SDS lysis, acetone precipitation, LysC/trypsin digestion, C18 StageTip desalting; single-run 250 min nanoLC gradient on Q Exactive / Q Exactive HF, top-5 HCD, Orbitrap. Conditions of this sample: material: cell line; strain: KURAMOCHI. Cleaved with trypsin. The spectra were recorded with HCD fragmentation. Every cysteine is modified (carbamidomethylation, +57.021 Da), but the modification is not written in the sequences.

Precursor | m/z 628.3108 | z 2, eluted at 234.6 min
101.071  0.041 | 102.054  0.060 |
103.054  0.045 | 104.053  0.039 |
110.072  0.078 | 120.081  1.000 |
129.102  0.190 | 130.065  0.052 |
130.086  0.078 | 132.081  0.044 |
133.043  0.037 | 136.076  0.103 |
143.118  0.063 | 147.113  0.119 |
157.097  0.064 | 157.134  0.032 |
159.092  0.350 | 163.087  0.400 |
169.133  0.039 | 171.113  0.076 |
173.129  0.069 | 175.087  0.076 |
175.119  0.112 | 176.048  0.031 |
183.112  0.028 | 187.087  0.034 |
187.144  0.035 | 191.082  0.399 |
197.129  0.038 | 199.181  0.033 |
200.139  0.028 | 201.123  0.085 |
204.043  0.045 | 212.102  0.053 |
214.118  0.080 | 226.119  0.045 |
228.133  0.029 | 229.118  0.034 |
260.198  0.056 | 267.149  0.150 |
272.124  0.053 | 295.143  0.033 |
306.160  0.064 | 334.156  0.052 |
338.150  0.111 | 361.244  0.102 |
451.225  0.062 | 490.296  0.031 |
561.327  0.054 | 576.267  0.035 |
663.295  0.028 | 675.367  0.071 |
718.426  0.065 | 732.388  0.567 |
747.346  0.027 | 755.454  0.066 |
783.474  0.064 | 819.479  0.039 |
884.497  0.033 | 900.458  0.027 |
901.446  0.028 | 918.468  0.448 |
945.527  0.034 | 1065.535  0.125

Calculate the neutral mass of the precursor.
That works out to 1254.607 Da: (m/z − 1.00728) × 2.

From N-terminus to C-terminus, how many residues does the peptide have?
10 residues.

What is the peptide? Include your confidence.
  (carb)-FFWGNAETLK 99%

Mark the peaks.
mz,ion
147.113,y1
260.198,y2
361.244,y3
561.327,y5
675.367,y6
732.388,y7
918.468,y8
1065.535,y9
191.082,b1
338.150,b2
129.102,y1-H2O
130.086,y1-NH3
900.458,y8-H2O
901.446,y8-NH3
451.225,y8-NH3 2+
163.087,a1
306.160,int FW-CO
334.156,int FW
102.054,Imm-E
120.081,Imm-F
159.092,Imm-W

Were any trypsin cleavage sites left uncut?
No.